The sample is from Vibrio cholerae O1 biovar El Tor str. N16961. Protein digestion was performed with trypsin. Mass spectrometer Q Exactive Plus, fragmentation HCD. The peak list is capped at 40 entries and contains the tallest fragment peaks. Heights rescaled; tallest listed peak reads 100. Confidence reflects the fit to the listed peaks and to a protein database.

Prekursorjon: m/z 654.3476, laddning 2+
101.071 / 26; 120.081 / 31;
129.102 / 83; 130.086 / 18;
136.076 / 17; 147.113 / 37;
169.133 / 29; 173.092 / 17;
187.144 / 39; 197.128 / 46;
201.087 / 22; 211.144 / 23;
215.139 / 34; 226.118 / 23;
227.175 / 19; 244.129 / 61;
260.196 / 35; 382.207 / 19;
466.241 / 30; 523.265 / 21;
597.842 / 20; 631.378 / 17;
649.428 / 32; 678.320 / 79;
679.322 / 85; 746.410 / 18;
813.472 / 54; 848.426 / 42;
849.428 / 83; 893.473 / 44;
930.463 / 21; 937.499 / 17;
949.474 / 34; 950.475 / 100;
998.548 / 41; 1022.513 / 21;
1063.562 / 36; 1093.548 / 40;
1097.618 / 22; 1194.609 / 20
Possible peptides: {"LTAEFDNIGSLK": "99%"}
Mods: none; Intensity explained: 33%; Bonds covered: 8 of 11; Protein: Mce/MlaD domain-containing protein (VC_2518, Q9KP58); Precursor neutral mass: 1306.681 Da
Ion assignments:
y1: 147.113
y2: 260.196
y6: 631.378
y7: 746.410
y8: 893.473
y9: 1022.513
y10: 1093.548
y11: 1194.609
b2: 215.139
y1-H2O: 129.102
y1-NH3: 130.086
b2-H2O: 197.128
a2: 187.144
immonium F: 120.081